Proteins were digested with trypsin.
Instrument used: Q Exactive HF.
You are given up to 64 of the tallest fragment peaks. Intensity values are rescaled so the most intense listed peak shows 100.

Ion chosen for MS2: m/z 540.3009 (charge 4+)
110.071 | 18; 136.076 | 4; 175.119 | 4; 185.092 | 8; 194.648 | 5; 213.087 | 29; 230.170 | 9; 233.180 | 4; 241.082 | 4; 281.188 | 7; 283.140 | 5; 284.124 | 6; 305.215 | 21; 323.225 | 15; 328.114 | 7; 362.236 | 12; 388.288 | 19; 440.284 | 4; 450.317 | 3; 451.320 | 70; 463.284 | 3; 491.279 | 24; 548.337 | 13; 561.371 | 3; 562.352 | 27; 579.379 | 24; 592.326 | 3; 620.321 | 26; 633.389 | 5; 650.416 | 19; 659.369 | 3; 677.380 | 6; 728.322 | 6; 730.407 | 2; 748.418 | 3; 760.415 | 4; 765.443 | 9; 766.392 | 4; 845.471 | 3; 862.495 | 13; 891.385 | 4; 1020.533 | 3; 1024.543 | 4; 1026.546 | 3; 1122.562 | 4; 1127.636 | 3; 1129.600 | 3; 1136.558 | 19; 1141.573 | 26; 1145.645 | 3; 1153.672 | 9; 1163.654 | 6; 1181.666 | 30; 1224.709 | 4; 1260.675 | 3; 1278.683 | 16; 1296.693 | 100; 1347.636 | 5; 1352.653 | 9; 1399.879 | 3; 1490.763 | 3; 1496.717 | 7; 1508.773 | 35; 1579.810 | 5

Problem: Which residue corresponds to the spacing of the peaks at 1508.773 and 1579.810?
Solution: The match is alanine (A): gap 71.037, residue mass 71.037.

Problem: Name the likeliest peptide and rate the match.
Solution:
1) (tmtpro)-GEEEK(tmtpro)DPDAQK(tmtpro) [99%]

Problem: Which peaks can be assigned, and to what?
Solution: int DP-CO = 185.09, int DP = 213.09, int PDA = 284.12, cleaved tag = 305.22, int DPD = 328.11, b1 = 362.24, y1 = 451.32, a2 = 463.28, b2 = 491.28, int K(tmtpro)D = 548.34, y2-H2O = 561.37, y2-NH3 = 562.35, y2 = 579.38, a3 = 592.33, b3 = 620.32, y3-NH3 = 633.39, y3 = 650.42, int EK(tmtpro)D-H2O = 659.37, int EK(tmtpro)D = 677.38, y4-NH3 = 748.42, int K(tmtpro)DPD = 760.42, y4 = 765.44, y5-NH3 = 845.47, y5 = 862.50, a5 = 1153.67, b5-H2O = 1163.65, b5 = 1181.67, b6-H2O = 1278.68, b6 = 1296.69, b8-H2O = 1490.76, b8 = 1508.77, b9 = 1579.81